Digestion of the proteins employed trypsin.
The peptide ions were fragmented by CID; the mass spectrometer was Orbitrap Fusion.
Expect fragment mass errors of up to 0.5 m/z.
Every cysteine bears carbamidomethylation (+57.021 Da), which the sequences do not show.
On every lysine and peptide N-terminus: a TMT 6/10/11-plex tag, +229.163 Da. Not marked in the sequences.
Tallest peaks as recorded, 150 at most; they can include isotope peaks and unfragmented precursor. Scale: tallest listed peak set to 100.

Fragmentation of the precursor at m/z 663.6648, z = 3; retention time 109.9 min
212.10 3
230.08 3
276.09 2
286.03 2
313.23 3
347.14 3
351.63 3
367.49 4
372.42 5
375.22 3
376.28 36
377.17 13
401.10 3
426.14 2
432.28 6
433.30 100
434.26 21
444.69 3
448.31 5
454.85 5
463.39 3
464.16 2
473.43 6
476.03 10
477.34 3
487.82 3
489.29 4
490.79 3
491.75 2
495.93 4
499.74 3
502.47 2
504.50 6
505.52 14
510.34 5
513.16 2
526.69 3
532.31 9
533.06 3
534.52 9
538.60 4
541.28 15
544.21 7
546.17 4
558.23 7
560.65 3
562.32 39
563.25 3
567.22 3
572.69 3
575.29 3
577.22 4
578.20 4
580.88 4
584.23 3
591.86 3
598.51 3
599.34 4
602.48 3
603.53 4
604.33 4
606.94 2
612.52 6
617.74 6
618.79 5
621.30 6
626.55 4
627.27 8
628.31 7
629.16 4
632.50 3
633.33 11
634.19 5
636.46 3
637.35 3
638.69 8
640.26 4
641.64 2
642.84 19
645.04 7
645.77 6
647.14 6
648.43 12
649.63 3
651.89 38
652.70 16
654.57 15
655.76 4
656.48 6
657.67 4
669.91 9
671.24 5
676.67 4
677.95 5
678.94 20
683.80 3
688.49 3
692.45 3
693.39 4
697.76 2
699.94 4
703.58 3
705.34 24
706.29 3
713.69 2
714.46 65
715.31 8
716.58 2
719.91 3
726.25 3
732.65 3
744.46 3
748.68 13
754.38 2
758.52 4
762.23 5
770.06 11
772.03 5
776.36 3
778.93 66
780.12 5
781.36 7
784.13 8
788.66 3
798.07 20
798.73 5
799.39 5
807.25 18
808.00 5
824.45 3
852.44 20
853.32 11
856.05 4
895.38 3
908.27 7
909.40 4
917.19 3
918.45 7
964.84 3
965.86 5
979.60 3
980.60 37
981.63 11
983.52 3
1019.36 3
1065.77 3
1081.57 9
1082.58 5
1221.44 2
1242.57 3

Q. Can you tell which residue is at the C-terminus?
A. The residue is lysine (K).

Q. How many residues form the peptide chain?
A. Residue count: 13.

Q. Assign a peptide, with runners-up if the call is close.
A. AQEFFQTCDAEGK
Match confidence: 99%

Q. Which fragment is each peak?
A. 376.28 = y1 +K | 433.30 = y2 +G | 562.32 = y3 +E | 633.33 = y4 +A | 505.52 = y7++ +TCD | 642.84 = y9++ +FQ | 558.23 = b3 +AQE | 705.34 = b4 +F | 852.44 = b5 +F | 980.60 = b6 +Q | 1081.57 = b7 +T | 678.94 = b9++ +CD | 714.46 = b10++ +A | 778.93 = b11++ +E | 807.25 = b12++ +G | 532.31 = b7-H2O++ | 669.91 = b9-H2O++ | 770.06 = b11-H2O++ | 541.28 = b7++ or b3-NH3 | 377.17 = y1 isotope | 434.26 = y2 isotope | 563.25 = y3 isotope | 634.19 = y4 isotope | 706.29 = b4 isotope | 853.32 = b5 isotope | 981.63 = b6 isotope | 1082.58 = b7 isotope

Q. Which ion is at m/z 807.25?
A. The peak at m/z 807.25 comes from b12++, that is, the first 12 residues (AQEFFQTCDAEG), charge 2+.

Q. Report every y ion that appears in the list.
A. y1, y2, y3, y4, y7 and y9.

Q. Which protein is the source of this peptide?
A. EF-hand calcium-binding domain-containing protein 4B (CRACR2A, Q9BSW2), residues 55 to 67.

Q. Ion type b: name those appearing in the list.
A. b3, b4, b5, b6, b7, b9, b10, b11 and b12.